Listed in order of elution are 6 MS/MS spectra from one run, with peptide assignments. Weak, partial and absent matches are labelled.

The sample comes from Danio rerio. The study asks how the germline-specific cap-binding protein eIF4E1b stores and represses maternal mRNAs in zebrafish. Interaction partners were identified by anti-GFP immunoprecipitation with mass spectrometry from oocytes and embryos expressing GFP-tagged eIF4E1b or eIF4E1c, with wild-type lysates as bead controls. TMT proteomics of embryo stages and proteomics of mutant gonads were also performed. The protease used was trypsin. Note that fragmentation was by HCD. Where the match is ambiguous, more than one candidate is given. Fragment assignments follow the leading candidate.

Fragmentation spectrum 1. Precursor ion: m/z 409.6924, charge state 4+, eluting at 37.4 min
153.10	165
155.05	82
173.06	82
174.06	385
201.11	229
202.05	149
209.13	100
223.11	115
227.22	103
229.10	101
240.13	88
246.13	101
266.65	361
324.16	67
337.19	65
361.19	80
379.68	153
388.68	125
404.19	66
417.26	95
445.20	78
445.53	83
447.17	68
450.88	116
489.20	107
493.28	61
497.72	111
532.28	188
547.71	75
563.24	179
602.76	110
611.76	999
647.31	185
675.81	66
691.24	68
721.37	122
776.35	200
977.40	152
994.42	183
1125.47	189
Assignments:
| m/z | ion |
|---|---|
| 417.26 | y3+ +RNK |
| 209.13 | y3++ |
| 532.28 | y4+ +D |
| 266.65 | y4++ |
| 647.31 | y5+ +D |
| 324.16 | y5++ |
| 776.35 | y6+ +E |
| 388.68 | y6++ |
| 994.42 | y7+ +W[Dioxidation] |
| 497.72 | y7++ |
| 1125.47 | y8+ +M |
| 563.24 | y8++ |
| 611.76 | y9++ +P |
| 675.81 | y10++ +K |
| 450.88 | y10+++ |
| 173.06 | b2+ +DG |
| 379.68 | y6-H2O++ |
| 977.40 | y7-NH3+ |
| 489.20 | y7-NH3++ |
| 602.76 | y9-H2O++ |
| 155.05 | b2-H2O+ |
| 493.28 | b5-H2O+ |
| 201.11 | internal PM-CO |
| 229.10 | internal PM |
| 447.17 | internal PMW[Dioxidation] |
| 691.24 | internal PMW[Dioxidation]ED |
Rank 1: DGIKPMW[Dioxidation]EDDRNK [0.90]

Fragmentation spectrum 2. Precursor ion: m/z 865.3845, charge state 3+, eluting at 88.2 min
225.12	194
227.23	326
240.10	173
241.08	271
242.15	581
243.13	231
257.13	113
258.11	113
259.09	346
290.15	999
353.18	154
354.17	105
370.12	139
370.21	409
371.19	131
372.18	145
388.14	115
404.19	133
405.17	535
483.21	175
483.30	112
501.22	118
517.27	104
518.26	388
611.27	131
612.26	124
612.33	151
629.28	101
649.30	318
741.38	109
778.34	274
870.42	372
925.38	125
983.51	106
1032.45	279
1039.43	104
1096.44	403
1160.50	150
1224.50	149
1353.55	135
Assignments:
| m/z | ion |
|---|---|
| 290.15 | y2+ +DR |
| 405.17 | y3+ +N[Deamidated] |
| 518.26 | y4+ +L |
| 649.30 | y5+ +M |
| 778.34 | y6+ +E |
| 925.38 | y7+ +M[Oxidation] |
| 1039.43 | y8+ +N |
| 1096.44 | y9+ +G |
| 1224.50 | y10+ +Q |
| 1353.55 | y11+ +E |
| 242.15 | b2+ +IQ |
| 370.21 | b3+ +Q |
| 483.30 | b4+ +L |
| 612.33 | b5+ +E |
| 741.38 | b6+ +E |
| 870.42 | b7+ +E |
| 983.51 | b8+ +L |
| 1032.45 | y9-CH4SO+ |
| 1160.50 | y10-CH4SO+ |
| 225.12 | b2-NH3+ |
| 353.18 | b3-NH3+ |
| 240.10 | internal EQ-H2O |
| 241.08 | internal EE-H2O |
| 243.13 | internal LE |
| 257.13 | internal QQ |
| 258.11 | internal EQ |
| 259.09 | internal EE |
| 354.17 | internal LEE-H2O |
| 370.12 | internal EEE-H2O |
| 371.19 | internal QLE |
| 372.18 | internal LEE |
| 388.14 | internal EEE |
| 501.22 | internal LEEE |
Rank 1: IQQLEEELEEEQGNM[Oxidation]EMLN[Deamidated]DR [0.98]

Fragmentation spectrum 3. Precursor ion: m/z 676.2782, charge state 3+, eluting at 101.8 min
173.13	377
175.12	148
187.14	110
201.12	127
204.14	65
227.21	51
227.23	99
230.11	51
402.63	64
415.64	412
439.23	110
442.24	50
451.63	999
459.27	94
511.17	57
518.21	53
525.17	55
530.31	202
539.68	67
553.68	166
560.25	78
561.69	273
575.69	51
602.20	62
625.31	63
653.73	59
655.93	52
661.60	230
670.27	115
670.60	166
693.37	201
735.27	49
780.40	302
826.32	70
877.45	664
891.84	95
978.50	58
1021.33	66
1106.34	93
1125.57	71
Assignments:
| m/z | ion |
|---|---|
| 175.12 | y1+ +R |
| 459.27 | y4+ +NLG |
| 530.31 | y5+ +A |
| 693.37 | y6+ +Y |
| 780.40 | y7+ +S |
| 877.45 | y8+ +P |
| 439.23 | y8++ |
| 978.50 | y9+ +T |
| 1125.57 | y10+ +F |
| 201.12 | b2+ +SL |
| 442.24 | y4-NH3+ |
| 173.13 | a2+ |
| 670.27 | prec-H2O+++ |
| 670.60 | prec-NH3+++ |
Rank 1: SLMNC[Methylthio]GPDFTPSYANLGR + a calcium ion in place of two protons (+37.947 Da) (site open) [0.40]; alternatively another sequence or form [0.60]

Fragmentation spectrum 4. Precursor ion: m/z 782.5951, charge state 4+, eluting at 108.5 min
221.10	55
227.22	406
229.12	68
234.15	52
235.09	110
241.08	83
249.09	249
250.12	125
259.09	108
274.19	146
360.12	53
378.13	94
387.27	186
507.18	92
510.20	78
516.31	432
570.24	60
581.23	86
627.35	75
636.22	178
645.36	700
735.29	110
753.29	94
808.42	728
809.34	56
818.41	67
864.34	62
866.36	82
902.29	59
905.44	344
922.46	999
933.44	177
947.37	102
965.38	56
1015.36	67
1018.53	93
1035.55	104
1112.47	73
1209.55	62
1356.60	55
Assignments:
| m/z | ion |
|---|---|
| 274.19 | y2+ +VR |
| 387.27 | y3+ +L |
| 516.31 | y4+ +E |
| 645.36 | y5+ +E |
| 808.42 | y6+ +Y |
| 922.46 | y7+ +N |
| 1035.55 | y8+ +I |
| 1356.60 | y11+ +N[+0.9840]GC[+45.9877] |
| 249.09 | b2+ +M[+15.9949]T |
| 378.13 | b3+ +E |
| 507.18 | b4+ +E |
| 636.22 | b5+ +E |
| 735.29 | b6+ +V |
| 864.34 | b7+ +E |
| 965.38 | b8+ +T |
| 627.35 | y5-H2O+ |
| 905.44 | y7-NH3+ |
| 1018.53 | y8-NH3+ |
| 360.12 | b3-H2O+ |
| 947.37 | b8-H2O+ |
| 221.10 | a2+ |
| 229.12 | internal EV |
| 241.08 | internal EE-H2O |
| 259.09 | internal EE |
Rank 1: M[+15.9949]TEEEVETLLAGHEDAN[+0.9840]GC[+45.9877]INYEELVR [0.85]; alternatively another sequence or form [0.15]

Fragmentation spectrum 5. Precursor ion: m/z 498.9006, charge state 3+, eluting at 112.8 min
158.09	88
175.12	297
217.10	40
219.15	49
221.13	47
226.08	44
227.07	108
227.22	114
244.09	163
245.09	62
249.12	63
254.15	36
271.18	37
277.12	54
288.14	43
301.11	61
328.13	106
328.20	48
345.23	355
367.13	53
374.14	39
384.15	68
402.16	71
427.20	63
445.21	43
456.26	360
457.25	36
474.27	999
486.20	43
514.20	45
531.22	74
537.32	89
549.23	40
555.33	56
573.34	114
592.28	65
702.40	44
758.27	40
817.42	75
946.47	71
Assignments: none
Rank 1: none found

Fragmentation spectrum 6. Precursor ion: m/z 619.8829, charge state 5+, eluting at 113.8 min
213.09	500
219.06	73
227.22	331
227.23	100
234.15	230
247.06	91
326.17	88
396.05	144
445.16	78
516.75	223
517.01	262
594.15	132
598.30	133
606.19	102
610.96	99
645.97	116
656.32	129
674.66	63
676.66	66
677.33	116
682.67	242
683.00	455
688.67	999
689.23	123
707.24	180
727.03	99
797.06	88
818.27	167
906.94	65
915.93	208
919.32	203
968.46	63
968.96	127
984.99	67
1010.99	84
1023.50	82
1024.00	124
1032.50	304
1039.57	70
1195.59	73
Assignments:
| m/z | ion |
|---|---|
| 234.15 | y2+ +SK |
| 656.32 | y17+++ |
| 1032.50 | y18++ +P |
| 688.67 | y18+++ |
| 797.06 | y21+++ +PDI |
| 445.16 | b4+ |
| 594.15 | b5+ +C[+45.9877] |
| 707.24 | b6+ +L |
| 919.32 | b8+ +PD |
| 1023.50 | y18-H2O++ |
| 1024.00 | y18-NH3++ |
| 689.23 | b6-H2O+ |
| 326.17 | internal LPD |
| 396.05 | internal PC[+45.9877]C[+45.9877] |
| 606.19 | internal PPC[+45.9877]C[+45.9877]L |
Rank 1: TPPC[Methylthio]C[Methylthio]LPDIPGVTRPSLQIIEQEEDSK, carrying a calcium ion in place of two protons (+37.947 Da) at an undetermined site [0.40]; alternatively another sequence or form [0.60]